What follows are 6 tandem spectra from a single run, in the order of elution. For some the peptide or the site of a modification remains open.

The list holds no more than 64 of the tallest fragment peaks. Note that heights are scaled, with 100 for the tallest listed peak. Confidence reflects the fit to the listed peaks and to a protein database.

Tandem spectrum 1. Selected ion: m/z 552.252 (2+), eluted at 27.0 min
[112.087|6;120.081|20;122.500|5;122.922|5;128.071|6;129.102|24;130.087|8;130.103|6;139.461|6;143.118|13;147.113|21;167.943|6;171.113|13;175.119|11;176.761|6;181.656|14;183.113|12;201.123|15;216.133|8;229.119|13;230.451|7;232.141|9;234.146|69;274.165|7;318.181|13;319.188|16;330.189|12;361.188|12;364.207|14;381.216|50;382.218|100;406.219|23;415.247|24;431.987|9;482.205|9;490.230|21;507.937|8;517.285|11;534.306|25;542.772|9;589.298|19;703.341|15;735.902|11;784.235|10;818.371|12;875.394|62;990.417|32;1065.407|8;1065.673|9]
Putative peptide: LDGN(deam)NVEEGR
Estimated confidence: 0.95
Competing matches: none
Calculated mass: 1102.4891 Da
Explained intensity: 27%
From protein: Succinate--CoA ligase [ADP-forming] subunit beta (sucC, P9WGC5)
Location: 348-357
What each peak is: 112.09 -> immonium R-NH3; 175.12 -> y1; 201.12 -> a2; 229.12 -> b2; 232.14 -> y2; 361.19 -> y3; 490.23 -> y4; 589.30 -> y5; 703.34 -> y6; 818.37 -> y7; 875.39 -> y8; 990.42 -> y9

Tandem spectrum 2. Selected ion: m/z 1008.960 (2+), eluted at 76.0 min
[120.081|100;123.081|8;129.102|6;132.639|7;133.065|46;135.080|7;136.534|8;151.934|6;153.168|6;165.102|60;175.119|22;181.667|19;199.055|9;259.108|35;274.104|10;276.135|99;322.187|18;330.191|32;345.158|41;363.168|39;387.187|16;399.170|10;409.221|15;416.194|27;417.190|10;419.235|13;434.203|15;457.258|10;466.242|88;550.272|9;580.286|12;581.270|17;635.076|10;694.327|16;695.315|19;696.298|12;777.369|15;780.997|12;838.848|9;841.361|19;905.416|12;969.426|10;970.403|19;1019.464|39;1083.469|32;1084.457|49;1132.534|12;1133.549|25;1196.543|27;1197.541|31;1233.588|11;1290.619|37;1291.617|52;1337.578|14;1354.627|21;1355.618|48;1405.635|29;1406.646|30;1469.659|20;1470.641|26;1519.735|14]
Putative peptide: FQSALDGTLN(deam)QM(ox)NNGSFR
Estimated confidence: 0.60
Competing matches: FQSALDGTLNQM(ox)NN(deam)GSFR - 0.20; FQSALDGTLNQ(deam)M(ox)NNGSFR - 0.15
The peaks do not settle the modification site.
From protein: ESX-1 secretion-associated protein EspL (espL, P9WJB9)
Location: 20-37
What each peak is (best match): 120.08 -> immonium F; 175.12 -> y1; 259.11 -> b2-NH3; 274.10 -> internal DGT; 276.14 -> b2; 322.19 -> y2; 345.16 -> b3-H2O; 363.17 -> b3; 387.19 -> internal SALD; 409.22 -> y3; 416.19 -> b4-H2O; 434.20 -> b4; 466.24 -> y4; 580.29 -> y5; 694.33 -> y6; 777.37 -> y7-CH4SO; 841.36 -> y7; 969.43 -> y8; 1084.46 -> y9; 1197.54 -> y10; 1337.58 -> y12-H2O; 1355.62 -> y12; 1470.64 -> y13

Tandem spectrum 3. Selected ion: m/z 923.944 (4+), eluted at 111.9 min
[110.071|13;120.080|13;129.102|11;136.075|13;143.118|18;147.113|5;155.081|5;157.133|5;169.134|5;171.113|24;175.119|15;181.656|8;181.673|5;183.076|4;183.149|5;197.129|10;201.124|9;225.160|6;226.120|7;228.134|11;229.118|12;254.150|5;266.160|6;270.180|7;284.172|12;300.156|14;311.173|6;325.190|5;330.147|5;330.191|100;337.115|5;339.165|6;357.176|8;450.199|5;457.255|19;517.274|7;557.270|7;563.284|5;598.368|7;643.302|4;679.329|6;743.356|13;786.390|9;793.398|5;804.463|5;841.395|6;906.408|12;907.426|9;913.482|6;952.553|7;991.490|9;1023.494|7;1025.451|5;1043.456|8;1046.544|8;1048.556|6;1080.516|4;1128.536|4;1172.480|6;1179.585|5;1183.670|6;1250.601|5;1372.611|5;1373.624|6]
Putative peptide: VAVEAGVAQC(cam)WHQLVGDTGEIVSIEHYGESADHK picked at isotope +1
Estimated confidence: 0.90
Competing matches: none
Calculated mass: 3690.7373 Da
Explained intensity: 33%
From protein: Transketolase (tkt, P9WG25)
Location: 644-677
What each peak is: 110.07 -> immonium H; 129.10 -> y1-H2O; 136.08 -> immonium Y; 143.12 -> a2; 147.11 -> y1; 171.11 -> b2; 228.13 -> internal AGV; 266.16 -> y2-H2O; 270.18 -> b3; 284.17 -> y2; 300.16 -> internal AVE; 357.18 -> internal VEAG; 557.27 -> y5; 643.30 -> y11++; 906.41 -> y8; 1025.45 -> y9-H2O; 1043.46 -> y9; 1128.54 -> y21++; 1172.48 -> y10; 1372.61 -> y12; 1373.62 -> y12 isotope

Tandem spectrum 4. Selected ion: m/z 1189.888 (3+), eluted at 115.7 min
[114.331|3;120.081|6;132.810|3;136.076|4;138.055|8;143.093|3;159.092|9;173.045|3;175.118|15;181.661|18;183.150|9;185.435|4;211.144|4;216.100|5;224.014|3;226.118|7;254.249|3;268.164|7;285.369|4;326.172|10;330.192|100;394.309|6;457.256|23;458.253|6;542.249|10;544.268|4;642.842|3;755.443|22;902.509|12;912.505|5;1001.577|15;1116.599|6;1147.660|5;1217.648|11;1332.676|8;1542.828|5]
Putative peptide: VSGAAAAC(cam)DFHTASSWEFEPLDTDVFPAVELAR picked at isotope +1
Estimated confidence: 0.90
Competing matches: none
Calculated mass: 3565.6460 Da
Explained intensity: 37%
From protein: 1-deoxy-D-xylulose 5-phosphate reductoisomerase (dxr, P9WNS1)
Location: 281-313
What each peak is: 120.08 -> immonium F; 159.09 -> immonium W; 175.12 -> y1; 216.10 -> internal SGA; 226.12 -> b3-H2O; 268.16 -> internal PAV; 326.17 -> internal PLD; 755.44 -> y7; 902.51 -> y8; 1001.58 -> y9; 1116.60 -> y10; 1217.65 -> y11; 1332.68 -> y12; 1542.83 -> y14

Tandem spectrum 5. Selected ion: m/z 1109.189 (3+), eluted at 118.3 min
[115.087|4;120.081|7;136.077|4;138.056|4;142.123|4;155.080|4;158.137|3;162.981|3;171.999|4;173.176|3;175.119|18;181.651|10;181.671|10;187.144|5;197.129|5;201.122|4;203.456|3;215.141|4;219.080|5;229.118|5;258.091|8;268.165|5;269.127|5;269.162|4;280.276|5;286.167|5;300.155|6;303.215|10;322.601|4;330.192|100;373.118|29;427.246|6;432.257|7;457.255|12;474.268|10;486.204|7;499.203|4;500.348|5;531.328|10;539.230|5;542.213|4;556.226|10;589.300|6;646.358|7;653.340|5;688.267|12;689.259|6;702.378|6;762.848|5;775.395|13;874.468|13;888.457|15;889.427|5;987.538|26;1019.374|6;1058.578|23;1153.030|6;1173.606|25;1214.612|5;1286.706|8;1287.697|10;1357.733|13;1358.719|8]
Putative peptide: ITGDGGTAM(ox)SLPC(cam)DLSDMEAIDALVEDVEKR picked at isotope +1
Estimated confidence: 0.85
Competing matches: none
Calculated mass: 3323.5207 Da
Explained intensity: 39%
From protein: Fatty acyl-CoA reductase Rv0547c (Rv0547c, O06413)
Location: 84-114
What each peak is: 175.12 -> y1; 187.14 -> a2; 197.13 -> b2-H2O; 215.14 -> b2; 300.16 -> internal AID; 303.22 -> y2; 373.12 -> internal PC(cam)D; 432.26 -> y3; 486.20 -> internal LPC(cam)D; 531.33 -> y4; 646.36 -> y5; 775.40 -> y6; 874.47 -> y7; 987.54 -> y8; 1058.58 -> y9; 1153.03 -> y20++; 1173.61 -> y10; 1286.71 -> y11; 1357.73 -> y12

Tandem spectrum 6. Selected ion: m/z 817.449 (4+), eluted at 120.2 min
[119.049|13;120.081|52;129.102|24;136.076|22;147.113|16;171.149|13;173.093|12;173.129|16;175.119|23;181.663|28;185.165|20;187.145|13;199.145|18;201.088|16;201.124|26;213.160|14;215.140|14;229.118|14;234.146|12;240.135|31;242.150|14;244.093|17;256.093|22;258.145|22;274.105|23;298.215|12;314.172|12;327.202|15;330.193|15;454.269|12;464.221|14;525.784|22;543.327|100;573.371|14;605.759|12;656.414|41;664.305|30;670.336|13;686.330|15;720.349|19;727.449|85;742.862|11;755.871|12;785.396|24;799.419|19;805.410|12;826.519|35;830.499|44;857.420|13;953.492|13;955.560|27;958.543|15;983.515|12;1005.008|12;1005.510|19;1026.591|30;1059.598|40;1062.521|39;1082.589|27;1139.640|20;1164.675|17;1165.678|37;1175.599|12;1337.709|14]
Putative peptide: GVTLGAAFGGLTTAHTAEAGAATVLAEVALPASIR picked at isotope +2
Estimated confidence: 0.60
Competing matches: none
What each peak is: 120.08 -> immonium F; 129.10 -> a2; 175.12 -> y1; 240.14 -> b3-H2O; 242.15 -> internal LGA; 258.15 -> b3; 314.17 -> internal LAE; 543.33 -> y5; 656.41 -> y6; 727.45 -> y7; 826.52 -> y8; 955.56 -> y9; 1005.01 -> b23-H2O++; 1005.51 -> b23-H2O++ isotope; 1026.59 -> y10

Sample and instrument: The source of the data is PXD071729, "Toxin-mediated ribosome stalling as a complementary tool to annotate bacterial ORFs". Sample organism: Mycobacterium tuberculosis H37Rv. Digest: trypsin. The mass spectrometer used for acquisition was Orbitrap Eclipse.